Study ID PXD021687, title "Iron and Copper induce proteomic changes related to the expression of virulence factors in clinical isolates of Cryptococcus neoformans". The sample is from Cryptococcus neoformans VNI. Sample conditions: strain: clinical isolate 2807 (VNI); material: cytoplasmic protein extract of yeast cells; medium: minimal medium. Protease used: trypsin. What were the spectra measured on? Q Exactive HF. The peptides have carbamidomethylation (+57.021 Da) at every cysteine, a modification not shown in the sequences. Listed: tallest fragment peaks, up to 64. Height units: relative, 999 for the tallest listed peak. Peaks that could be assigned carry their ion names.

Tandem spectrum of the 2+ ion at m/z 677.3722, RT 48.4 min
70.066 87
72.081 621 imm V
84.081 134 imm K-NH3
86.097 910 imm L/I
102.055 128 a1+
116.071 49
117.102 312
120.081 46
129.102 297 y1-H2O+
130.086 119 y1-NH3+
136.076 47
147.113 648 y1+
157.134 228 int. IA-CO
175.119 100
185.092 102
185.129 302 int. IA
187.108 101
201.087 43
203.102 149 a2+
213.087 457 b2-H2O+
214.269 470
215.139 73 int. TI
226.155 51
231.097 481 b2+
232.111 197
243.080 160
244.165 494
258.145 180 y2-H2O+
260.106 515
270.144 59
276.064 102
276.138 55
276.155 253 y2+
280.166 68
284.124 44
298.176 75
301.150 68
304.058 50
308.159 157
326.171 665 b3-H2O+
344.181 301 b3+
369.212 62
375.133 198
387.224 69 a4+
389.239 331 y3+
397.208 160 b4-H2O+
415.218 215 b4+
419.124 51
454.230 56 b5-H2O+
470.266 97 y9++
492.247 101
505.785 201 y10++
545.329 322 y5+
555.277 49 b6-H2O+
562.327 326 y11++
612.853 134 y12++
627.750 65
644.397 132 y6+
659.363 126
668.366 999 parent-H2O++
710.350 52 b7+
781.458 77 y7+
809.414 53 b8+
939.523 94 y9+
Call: ETIAGTHVGVLEK, 99%
PTMs: none
Elemental formula: C59H100N16O20
Precursor error: -0.1 ppm
Share of listed intensity explained: 70%
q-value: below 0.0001
Protein: Amino oxidase (CNAG_01627, J9VTQ9)
Residues: 273-285
Species: Cryptococcus neoformans
Residues whose order the peaks leave open: G5-T6, G9-V10